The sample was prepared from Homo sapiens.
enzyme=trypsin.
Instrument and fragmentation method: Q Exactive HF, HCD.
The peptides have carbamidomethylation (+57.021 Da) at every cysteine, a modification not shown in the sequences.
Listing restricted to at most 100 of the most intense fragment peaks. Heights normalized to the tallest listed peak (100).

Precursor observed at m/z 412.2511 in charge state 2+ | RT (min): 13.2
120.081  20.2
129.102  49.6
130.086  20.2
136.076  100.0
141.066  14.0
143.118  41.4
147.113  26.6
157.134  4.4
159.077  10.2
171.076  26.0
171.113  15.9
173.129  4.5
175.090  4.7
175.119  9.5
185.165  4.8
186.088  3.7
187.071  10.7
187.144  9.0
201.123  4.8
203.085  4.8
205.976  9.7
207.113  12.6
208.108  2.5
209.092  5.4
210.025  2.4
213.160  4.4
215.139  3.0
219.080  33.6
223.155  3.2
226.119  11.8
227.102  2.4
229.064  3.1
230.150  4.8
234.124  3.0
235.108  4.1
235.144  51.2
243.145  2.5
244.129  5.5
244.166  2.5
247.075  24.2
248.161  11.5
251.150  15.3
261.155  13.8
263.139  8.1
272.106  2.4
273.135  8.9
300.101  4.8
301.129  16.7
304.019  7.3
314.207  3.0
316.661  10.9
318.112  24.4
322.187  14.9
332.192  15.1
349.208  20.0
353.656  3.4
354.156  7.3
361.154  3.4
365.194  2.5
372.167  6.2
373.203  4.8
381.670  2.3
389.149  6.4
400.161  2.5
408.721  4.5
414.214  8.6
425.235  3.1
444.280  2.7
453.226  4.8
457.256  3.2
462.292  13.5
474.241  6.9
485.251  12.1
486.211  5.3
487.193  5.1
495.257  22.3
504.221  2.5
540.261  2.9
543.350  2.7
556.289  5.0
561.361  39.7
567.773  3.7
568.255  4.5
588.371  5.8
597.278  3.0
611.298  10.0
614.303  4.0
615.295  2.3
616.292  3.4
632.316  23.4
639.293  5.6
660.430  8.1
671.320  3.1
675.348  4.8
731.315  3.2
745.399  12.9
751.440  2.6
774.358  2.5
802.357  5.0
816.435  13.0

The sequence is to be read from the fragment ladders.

The precursor ion at m/z 412.2511 carries charge 2+, so its neutral mass is 822.488 Da.

y ladder (C-terminus first), start = water + proton (19.018):
y1 147.113: +128.095 = K
y2 248.161: +101.048 = T
y3 349.208: +101.047 = T
y4 462.292: +113.084 = L/I
y5 561.361: +99.069 = V
y6 660.430: +99.069 = V
Delta (MH+ - last y): 163.06 = Y

The matched sequence, YVVLTTK, has a theoretical mass of 822.485 Da. The steps do not tell L from I, so the letters chosen there are not shown by the ladders.

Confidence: 0.99
Peak labels: 136.076 = Imm-Y, 235.144 = a2, 129.102 = y1-H2O, 561.361 = y5, 147.113 = y1, 130.086 = y1-NH3, 349.208 = y3, 462.292 = y4, 248.161 = y2, 263.139 = b2, 660.430 = y6, 230.150 = y2-H2O, 314.207 = internal VLT, 543.350 = y5-H2O, 444.280 = y4-H2O
Probable co-eluting peptide: VADMALHYANK, 3+, precursor 411.54. Ions: 171.113 = b2, 261.155 = y2, 332.192 = y3, 495.257 = y4, 632.316 = y5, 745.399 = y6, 816.435 = y7